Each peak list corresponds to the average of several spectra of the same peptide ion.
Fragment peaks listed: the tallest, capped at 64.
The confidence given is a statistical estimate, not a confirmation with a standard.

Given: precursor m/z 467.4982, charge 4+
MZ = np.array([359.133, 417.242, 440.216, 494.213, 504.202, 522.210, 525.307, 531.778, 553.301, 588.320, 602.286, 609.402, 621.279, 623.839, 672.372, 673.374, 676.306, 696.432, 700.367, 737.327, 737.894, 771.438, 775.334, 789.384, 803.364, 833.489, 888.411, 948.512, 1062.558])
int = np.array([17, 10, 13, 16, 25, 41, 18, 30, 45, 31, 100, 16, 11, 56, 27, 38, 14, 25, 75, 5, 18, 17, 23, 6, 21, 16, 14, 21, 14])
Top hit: YAGTEVALNDHSHLVLK, almost certain, 99%
PTMs: none
Elemental formula: C83H131N23O26
Intensity explained: 48%
Cleavages seen: 9 of 16
Residues whose order the peaks leave open: Y1-T4, H13-K17
Peak labels: [(417.242, "y7^2"), (494.213, "a5"), (504.202, "b5-H2O"), (522.210, "b5"), (531.778, "y9^2"), (588.320, "y10^2"), (609.402, "y5"), (621.279, "b6"), (623.839, "y11^2"), (673.374, "y12^2"), (696.432, "y6"), (737.894, "y13^2"), (833.489, "y7"), (948.512, "y8"), (1062.558, "y9")]

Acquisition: The sample was sourced from Zea mays. Frag. method: CID.